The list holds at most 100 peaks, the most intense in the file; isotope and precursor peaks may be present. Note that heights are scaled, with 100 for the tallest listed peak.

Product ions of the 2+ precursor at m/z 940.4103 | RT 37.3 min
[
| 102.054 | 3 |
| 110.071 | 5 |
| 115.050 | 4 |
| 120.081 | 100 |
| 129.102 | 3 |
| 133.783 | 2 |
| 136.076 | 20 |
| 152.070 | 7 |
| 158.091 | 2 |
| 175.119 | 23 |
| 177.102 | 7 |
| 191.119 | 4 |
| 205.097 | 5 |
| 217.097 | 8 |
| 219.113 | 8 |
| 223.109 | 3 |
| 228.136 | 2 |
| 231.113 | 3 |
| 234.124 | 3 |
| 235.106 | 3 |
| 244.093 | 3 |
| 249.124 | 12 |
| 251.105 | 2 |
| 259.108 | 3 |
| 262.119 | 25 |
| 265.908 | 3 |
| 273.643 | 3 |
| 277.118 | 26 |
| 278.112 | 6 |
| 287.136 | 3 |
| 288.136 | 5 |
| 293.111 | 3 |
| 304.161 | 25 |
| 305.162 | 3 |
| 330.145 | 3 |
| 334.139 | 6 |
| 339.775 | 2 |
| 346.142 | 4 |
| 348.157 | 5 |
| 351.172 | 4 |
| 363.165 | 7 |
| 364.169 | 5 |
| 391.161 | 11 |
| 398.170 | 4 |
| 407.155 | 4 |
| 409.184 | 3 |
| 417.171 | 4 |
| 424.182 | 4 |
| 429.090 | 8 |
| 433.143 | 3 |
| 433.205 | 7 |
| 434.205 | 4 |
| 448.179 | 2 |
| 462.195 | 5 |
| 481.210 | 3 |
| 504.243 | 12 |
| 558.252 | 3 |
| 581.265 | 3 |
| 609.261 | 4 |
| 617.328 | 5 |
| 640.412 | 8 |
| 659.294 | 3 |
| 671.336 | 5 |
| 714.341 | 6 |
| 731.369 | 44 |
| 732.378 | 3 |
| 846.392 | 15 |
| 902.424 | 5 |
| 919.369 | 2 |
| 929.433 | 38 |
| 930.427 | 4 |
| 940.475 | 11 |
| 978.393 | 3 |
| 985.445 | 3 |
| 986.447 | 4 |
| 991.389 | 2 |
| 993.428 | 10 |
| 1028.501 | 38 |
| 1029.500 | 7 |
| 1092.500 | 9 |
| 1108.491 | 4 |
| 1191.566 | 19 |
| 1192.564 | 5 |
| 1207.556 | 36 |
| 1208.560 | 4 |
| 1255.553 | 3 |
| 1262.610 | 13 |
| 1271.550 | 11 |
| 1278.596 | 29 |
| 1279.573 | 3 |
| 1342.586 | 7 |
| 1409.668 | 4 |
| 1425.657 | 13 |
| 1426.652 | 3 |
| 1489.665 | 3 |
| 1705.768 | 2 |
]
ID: GGFEFAYVM[Dioxidation]DNLAEER (confidence 90%)
Mods: dioxidation on M9
Monoisotopic mass: 1878.8094 Da
Precursor mass error: -1.8 ppm
Intensity explained: 52%
Backbone bonds with an ion: 13 of 15
Measured neutral mass: 1878.806 Da
Stretches of unproven order: V8-M9
Ion assignments: 120.081 -> imm F; 731.369 -> y6; 277.118 -> FE internal; 304.161 -> y2; 262.119 -> b3; 175.119 -> y1; 136.076 -> imm Y; 846.392 -> y7; 504.243 -> y4; 249.124 -> FE-CO internal; 1271.550 -> y10; 391.161 -> b4; 219.113 -> FA internal; 1342.586 -> y11; 363.165 -> a4; 433.205 -> y3; 177.102 -> GF-CO internal; 714.341 -> y6-NH3; 334.139 -> GFE internal; 205.097 -> GF internal; 617.328 -> y5; 348.157 -> EFA internal; 1108.491 -> y9; 115.050 -> b2; 609.261 -> b6; 191.119 -> FA-CO internal; 434.205 -> y3 M+1; 732.378 -> y6 M+1; 235.106 -> AY internal; 330.145 -> EFA-H2O internal; 259.108 -> FE-H2O internal; 1489.665 -> y12; 287.136 -> y2-NH3; 234.124 -> a3; 102.054 -> imm E; 481.210 -> GFEF internal; 305.162 -> y2 M+1; 158.091 -> y1-NH3

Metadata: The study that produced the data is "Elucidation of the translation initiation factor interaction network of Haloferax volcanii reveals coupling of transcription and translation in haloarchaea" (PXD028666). Organism: Haloferax volcanii. Recorded for this sample: material: cytoplasmic extract, nickel affinity eluate; extract: His6-tag co-affinity isolation, tryptic digest. Protease used: trypsin. Acquisition details: instrument LTQ Orbitrap Velos, fragmentation HCD.